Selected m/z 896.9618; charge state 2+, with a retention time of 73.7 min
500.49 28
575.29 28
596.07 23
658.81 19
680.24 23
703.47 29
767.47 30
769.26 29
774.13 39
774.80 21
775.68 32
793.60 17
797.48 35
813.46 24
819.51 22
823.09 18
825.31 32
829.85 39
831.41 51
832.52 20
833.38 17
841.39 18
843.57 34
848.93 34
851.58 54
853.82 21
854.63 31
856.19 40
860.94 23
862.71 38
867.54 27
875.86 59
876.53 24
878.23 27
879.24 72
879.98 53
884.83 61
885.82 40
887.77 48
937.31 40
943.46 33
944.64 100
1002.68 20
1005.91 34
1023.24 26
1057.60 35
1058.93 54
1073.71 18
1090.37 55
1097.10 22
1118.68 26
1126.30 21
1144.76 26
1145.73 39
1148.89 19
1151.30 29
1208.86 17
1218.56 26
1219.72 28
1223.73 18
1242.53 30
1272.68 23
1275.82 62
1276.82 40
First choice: SIM[Oxidation]GIMSLGLAQGEELK (confidence 80%); or SIMGIM[Oxidation]SLGLAQGEELK (confidence 20%)
Organism: Clostridioides difficile | Neutral mass: 1791.909 Da
Ions assigned (first sequence): y(5)+ (575.29); y(6)+ (703.47); y(9)+ (944.64); y(10)+ (1057.60); y(11)+ (1144.76); y(12)+ (1275.82); y(16)++ (853.82); b(12)+ (1218.56); b(5)-H2O+ or y(4)-H2O+ (500.49); y(12)+ isotope (1276.82)

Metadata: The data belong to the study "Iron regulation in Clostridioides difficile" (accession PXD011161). The biological source of the sample is Clostridioides difficile 050-P50-2011. The study examines how Clostridioides difficile adapts to iron limitation and what role the ferric uptake regulator Fur plays, using transcriptomics, proteomics and metabolomics. Wild type and a fur mutant were grown in minimal medium with low (0.2 µM) or high (15 µM) iron and harvested in exponential phase. Recorded for this sample: material: cells (cytoplasmic proteome); genotype: wild type; treatment: low iron; dose: 0.2 µM iron; time: exponential growth phase; medium: Clostridium difficile minimal medium (CDMM). Protease used: trypsin. Acquisition: CID on LTQ Orbitrap Elite. Fragments were measured at unit resolution, so match them within 0.5 m/z.